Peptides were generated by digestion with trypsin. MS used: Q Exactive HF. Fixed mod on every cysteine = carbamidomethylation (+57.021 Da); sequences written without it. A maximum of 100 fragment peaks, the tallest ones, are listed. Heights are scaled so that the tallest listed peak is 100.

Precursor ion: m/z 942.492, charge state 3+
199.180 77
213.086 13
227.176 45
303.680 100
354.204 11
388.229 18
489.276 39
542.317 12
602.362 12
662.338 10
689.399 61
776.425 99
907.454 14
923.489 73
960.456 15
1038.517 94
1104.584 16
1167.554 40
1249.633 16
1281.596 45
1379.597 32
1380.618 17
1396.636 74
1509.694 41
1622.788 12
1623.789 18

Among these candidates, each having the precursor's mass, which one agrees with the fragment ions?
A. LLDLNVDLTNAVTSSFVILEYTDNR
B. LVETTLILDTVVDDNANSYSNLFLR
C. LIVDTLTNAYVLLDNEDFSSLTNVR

C, which is LIVDTLTNAYVLLDNEDFSSLTNVR. Matched b and y ions: 1 for A, 0 for B and 15 for C.

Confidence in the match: 99%
Ion assignments: 776.425 [y7]; 1038.517 [y9]; 199.180 [a2]; 1396.636 [y12]; 923.489 [y8]; 689.399 [y6]; 227.176 [b2]; 1281.596 [y11]; 1509.694 [y13]; 1167.554 [y10]; 489.276 [y4]; 1379.597 [y12-NH3]; 1623.789 [y14 iso1]; 388.229 [y3]; 1104.584 [b10]; 1622.788 [y14]; 602.362 [y5]; 542.317 [b5]